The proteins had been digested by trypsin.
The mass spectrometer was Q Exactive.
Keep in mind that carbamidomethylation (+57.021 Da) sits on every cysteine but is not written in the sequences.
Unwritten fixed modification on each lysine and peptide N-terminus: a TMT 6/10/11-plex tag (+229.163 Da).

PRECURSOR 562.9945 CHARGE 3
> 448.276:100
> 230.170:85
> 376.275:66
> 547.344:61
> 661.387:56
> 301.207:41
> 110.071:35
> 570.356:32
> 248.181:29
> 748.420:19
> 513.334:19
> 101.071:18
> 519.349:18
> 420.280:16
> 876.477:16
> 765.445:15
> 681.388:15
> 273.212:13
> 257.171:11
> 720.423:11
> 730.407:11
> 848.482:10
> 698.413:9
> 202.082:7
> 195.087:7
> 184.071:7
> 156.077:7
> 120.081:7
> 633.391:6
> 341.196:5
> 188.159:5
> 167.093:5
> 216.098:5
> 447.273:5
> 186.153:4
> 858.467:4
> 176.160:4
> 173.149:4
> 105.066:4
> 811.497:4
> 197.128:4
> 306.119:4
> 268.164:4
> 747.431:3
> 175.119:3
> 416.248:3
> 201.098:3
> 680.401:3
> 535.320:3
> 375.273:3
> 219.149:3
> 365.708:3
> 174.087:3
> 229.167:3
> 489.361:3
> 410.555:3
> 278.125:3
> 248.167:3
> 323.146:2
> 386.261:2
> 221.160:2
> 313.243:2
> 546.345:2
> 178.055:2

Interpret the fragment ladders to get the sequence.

Precursor m/z 562.9945 at 3+ works out to 1685.962 Da neutral mass.

y ladder (C-terminus first), start = water + proton (19.018):
y1 376.275: +357.257 = K(+229.16)
y2 513.334: +137.059 = H
y3 570.356: +57.022 = G
y4 698.413: +128.057 = Q
y5 811.497: +113.084 = L/I
MH+ - last y ion: 875.47 = a gap of unknown composition

The b-ion series, read from the N-terminus, with a start of 1.007 (one proton):
b1 301.207: +300.200 = A with the terminal +229.16
b2 448.276: +147.069 = F
b3 547.344: +99.068 = V
b4 661.387: +114.043 = N
b5 748.420: +87.033 = S
b6 876.477: +128.057 = Q

Sequence matched: AFVNSQIQGHK (theoretical mass 1685.962 Da). The ladders do not distinguish L from I.

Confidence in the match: near certain, 99%
Assigned peaks: 448.276 is b2, 230.170 is tag ion, 376.275 is y1, 547.344 is b3, 661.387 is b4, 301.207 is b1, 110.071 is imm. H, 570.356 is y3, 748.420 is b5, 513.334 is y2, 101.071 is imm. Q, 519.349 is a3, 420.280 is a2, 876.477 is b6, 681.388 is y4-NH3, 273.212 is a1, 257.171 is y2²⁺, 720.423 is a5, 730.407 is b5-H2O, 848.482 is a6, 698.413 is y4, 202.082 is internal-NS, 195.087 is internal-GH, 184.071 is internal-NS-H2O, 120.081 is imm. F, 633.391 is a4, 341.196 is y4-NH3²⁺, 167.093 is internal-GH-CO, 216.098 is internal-SQ, 858.467 is b6-H2O, 811.497 is y5, 680.401 is y4-H2O, 174.087 is internal-NS-CO, 323.146 is internal-QGH